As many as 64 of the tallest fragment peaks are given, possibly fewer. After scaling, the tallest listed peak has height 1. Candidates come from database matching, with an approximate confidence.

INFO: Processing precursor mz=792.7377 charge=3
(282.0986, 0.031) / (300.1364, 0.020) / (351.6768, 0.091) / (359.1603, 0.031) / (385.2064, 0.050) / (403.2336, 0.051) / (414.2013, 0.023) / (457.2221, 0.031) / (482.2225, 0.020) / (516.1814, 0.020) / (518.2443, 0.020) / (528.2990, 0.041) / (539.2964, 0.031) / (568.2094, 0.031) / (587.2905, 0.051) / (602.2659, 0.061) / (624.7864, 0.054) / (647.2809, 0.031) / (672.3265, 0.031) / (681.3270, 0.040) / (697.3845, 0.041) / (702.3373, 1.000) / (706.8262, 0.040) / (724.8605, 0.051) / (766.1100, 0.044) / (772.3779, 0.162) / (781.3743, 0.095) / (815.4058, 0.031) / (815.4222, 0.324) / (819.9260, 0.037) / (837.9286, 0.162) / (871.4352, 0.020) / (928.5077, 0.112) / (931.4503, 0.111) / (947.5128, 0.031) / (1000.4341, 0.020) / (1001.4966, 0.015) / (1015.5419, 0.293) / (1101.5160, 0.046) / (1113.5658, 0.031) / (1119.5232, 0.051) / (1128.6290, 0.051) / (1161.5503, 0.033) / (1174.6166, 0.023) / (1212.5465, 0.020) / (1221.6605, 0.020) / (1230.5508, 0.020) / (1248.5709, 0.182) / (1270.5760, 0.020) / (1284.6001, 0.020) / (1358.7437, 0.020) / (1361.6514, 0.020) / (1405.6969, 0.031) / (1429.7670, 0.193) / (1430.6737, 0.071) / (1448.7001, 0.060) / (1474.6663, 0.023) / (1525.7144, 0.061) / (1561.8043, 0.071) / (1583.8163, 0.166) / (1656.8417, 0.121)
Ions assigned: 403.2336 y3+, 702.3373 y6+, 351.6768 y6++, 815.4222 y7+, 928.5077 y8+, 1015.5419 y9+, 1128.6290 y10+, 931.4503 b8+, 1119.5232 b10+, 1248.5709 b11+, 624.7864 b11++, 1361.6514 b12+, 681.3270 b12++, 1448.7001 b13+, 724.8605 b13++, 781.3743 b14++, 837.9286 b15++, 457.2221 b8-H2O++, 1101.5160 b10-H2O+, 1230.5508 b11-H2O+, 672.3265 b12-H2O++, 1430.6737 b13-H2O+, 772.3779 b14-H2O++, 1656.8417 b15-H2O+
Putative peptide: SRTEQLTDSTEISLLPSDIDR
Confidence: 90%
Next best: nothing close
PTMs: none
Chemical formula: C98H166N28O40
Calculated mass: 2375.1816 Da
Precursor mass error: +4.1 ppm
Share of listed intensity explained: 69%
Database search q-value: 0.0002
Taxon: Mus musculus
Measured neutral mass: 2375.191 Da
Residues the ladder does not order: S1-D8, S9-T10, P16-D18, I19-R21

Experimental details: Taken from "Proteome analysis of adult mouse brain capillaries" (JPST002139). In terms of species, the sample is from Mus musculus. Experimental condition: time: adult. Proteolysis was carried out with trypsin. Run on TripleTOF 5600.